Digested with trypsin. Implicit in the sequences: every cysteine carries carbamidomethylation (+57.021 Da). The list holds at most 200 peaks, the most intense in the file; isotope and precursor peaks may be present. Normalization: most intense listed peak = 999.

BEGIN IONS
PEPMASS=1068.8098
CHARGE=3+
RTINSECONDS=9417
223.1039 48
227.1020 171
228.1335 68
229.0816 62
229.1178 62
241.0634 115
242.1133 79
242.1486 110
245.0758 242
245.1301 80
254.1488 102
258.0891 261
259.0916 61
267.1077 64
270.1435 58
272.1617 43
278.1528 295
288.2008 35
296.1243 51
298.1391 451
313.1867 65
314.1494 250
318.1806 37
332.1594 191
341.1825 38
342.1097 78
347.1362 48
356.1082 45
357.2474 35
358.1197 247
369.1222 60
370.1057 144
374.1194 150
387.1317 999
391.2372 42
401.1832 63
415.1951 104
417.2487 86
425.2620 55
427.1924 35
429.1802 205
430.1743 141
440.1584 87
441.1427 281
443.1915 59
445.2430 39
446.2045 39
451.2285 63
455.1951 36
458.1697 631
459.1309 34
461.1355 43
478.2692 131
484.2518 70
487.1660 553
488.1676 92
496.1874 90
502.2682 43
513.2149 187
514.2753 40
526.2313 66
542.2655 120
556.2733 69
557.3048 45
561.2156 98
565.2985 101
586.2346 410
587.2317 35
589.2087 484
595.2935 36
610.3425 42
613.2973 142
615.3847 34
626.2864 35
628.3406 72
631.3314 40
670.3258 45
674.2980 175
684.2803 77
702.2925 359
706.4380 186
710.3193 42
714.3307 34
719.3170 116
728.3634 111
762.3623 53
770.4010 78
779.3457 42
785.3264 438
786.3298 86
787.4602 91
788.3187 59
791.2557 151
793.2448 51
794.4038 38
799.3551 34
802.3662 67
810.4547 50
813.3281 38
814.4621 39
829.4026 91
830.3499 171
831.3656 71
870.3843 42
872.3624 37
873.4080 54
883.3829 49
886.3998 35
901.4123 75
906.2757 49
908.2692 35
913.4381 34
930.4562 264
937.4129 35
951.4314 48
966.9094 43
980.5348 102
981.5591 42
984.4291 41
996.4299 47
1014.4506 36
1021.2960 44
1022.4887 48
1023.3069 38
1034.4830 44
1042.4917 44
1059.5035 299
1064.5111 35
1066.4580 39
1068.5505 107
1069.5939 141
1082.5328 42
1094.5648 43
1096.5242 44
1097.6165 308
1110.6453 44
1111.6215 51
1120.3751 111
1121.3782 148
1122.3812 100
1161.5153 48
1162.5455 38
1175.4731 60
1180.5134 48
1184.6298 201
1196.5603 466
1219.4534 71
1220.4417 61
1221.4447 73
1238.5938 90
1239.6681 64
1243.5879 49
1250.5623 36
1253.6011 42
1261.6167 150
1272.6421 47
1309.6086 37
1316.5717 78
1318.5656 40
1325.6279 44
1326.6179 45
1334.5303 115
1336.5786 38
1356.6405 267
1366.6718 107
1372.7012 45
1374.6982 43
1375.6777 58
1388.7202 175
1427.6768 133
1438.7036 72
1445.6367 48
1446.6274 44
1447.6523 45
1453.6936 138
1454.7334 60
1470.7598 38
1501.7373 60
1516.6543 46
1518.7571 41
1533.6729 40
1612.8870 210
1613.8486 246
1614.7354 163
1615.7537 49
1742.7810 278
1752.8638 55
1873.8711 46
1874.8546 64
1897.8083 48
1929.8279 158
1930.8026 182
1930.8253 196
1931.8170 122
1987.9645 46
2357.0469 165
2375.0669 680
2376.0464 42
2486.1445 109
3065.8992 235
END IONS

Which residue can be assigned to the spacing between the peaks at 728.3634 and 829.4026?
The peaks are 101.0392 apart, matching threonine (T) with residue mass 101.0477.

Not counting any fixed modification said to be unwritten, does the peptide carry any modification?
No, nothing to report.

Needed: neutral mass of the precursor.
Subtract 1.00728 from the m/z and multiply the result by 3: 3203.408 Da.

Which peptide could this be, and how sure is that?
CPEAMLQPSFLGMECSGIHETTYSSIMK
Assignment confidence: 0.99

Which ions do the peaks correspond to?
b2 at 258.0891, b2 isotope at 259.0916, y2 at 278.1528, internal PEA at 298.1391, internal PSF-H2O at 314.1494, internal FLG at 318.1806, internal PSF at 332.1594, b3-H2O at 369.1222, b3 at 387.1317, y3 at 391.2372, internal PEAM at 429.1802, a4 at 430.1743, b4-H2O at 440.1584, internal PSFL at 445.2430, b4 at 458.1697, y4 at 478.2692, internal PSFLG at 502.2682, internal PEAML at 542.2655, a5 at 561.2156, y5 at 565.2985, b5 at 589.2087, a6 at 674.2980, b6-H2O at 684.2803, b6 at 702.2925, y6 at 728.3634, b7-NH3 at 813.3281, y7 at 829.4026, b7 at 830.3499, y8-NH3 at 913.4381, y8 at 930.4562, y16++ at 937.4129, b9-H2O at 996.4299, y9 at 1059.5035, b10 at 1161.5153, y10 at 1196.5603, y12 at 1366.6718, b13-NH3 at 1445.6367, y13 at 1453.6936, y15 at 1742.7810, y21-H2O at 2357.0469, y21 at 2375.0669

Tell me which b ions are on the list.
b2, b3, b4, b5, b6, b7 and b10.